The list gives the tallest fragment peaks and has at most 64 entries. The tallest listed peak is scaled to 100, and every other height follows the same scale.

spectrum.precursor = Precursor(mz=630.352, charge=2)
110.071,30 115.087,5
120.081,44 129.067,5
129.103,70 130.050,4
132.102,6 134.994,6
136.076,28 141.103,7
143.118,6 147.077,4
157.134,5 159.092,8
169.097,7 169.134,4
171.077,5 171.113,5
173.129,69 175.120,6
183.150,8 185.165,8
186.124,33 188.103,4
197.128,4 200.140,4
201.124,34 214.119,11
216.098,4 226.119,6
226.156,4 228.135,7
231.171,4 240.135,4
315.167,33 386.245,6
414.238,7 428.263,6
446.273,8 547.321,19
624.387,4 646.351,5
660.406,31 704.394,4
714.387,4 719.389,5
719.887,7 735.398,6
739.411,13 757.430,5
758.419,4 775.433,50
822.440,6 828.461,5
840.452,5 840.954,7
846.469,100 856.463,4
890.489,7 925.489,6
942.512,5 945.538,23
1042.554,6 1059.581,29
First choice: SLNVADLTSLRA
Conf.: very strong, 99%
Theoretical neutral mass: 1258.6881 Da | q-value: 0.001 | From protein: Proteasome activator complex subunit 2 (PSME2, Q9UL46) | Taxon: Homo sapiens | Observed mass: 1258.689 Da | Order not fixed by the main ion series: S1-L2, S9-A12
Fragment ions:
143.118: int. VA-CO
171.113: int. VA
173.129: a2
186.124: int. NV-CO
200.140: int. LN-CO
201.124: b2
214.119: int. NV
228.135: int. LN
315.167: b3
414.238: b4
428.263: y4-H2O
446.273: y4
547.321: y5
660.406: y6
775.433: y7
828.461: y8-H2O
846.469: y8
945.538: y9
1042.554: y10-NH3
1059.581: y10

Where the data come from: Organisms in this study: Escherichia coli and Homo sapiens. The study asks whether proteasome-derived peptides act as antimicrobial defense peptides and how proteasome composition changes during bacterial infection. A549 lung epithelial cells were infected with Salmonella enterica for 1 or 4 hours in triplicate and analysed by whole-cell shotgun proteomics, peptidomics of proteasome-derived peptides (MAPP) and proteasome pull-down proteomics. Sample details: strain: A549; material: cells. Take into account that no protease digestion was applied to these peptides. The instrument was Orbitrap Exploris 480, and the fragmentation method was HCD.